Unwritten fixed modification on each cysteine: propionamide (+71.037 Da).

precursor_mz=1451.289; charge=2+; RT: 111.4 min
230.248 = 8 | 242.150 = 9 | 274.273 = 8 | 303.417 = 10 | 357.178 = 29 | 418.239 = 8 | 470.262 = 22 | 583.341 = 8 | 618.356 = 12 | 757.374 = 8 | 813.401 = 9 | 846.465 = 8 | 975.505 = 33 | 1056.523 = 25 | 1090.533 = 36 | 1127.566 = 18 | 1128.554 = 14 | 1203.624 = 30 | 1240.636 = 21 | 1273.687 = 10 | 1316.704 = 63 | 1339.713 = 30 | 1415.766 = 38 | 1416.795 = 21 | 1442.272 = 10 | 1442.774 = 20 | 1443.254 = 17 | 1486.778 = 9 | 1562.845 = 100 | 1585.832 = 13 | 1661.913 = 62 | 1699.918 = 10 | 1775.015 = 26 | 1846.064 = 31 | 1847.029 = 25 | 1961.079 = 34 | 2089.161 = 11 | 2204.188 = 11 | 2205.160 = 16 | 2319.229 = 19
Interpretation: IQDLIDDKDALVFVLIDEVESLTAAR, confident, 99%
Molecular formula: C129H213N31O44 | Bond coverage: 19 of 25 | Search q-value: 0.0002 | Protein match: Pachytene checkpoint protein 2 homolog (TRIP13, Q15645) | Location: 236-261 | Species: Homo sapiens | Precursor neutral mass: 2900.563 Da | Residues whose order the peaks leave open: I1-Q2, V19-E20, S21-L22, T23-R26
Peak identities: 1562.845 [y14+] | 1316.704 [y12+] | 1661.913 [y15+] | 1415.766 [y13+] | 1090.533 [y10+] | 1961.079 [y18+] | 975.505 [y9+] | 1846.064 [y17+] | 1339.713 [b12+] | 1203.624 [y11+] | 357.178 [b3+] | 1775.015 [y16+] | 1056.523 [b9+] | 470.262 [b4+] | 1240.636 [b11+] | 1442.774 [precursor-NH3++] | 2319.229 [y21+] | 1127.566 [b10+] | 1585.832 [b14+] | 618.356 [y6+] | 2204.188 [y20+] | 2089.161 [y19+] | 1442.272 [precursor-H2O++] | 813.401 [b7+] | 1486.778 [b13+] | 242.150 [b2+] | 846.465 [y8+] | 583.341 [b5+] | 418.239 [y4+]

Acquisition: Sample: Homo sapiens. Recorded for this sample: material: anti-Flag immunoprecipitate from whole-cell lysate; extract: Flag affinity pull-down, SDS-PAGE gel bands. Enzymatic digestion was performed using trypsin. The spectra come from Q Exactive HF, and fragmentation was by HCD.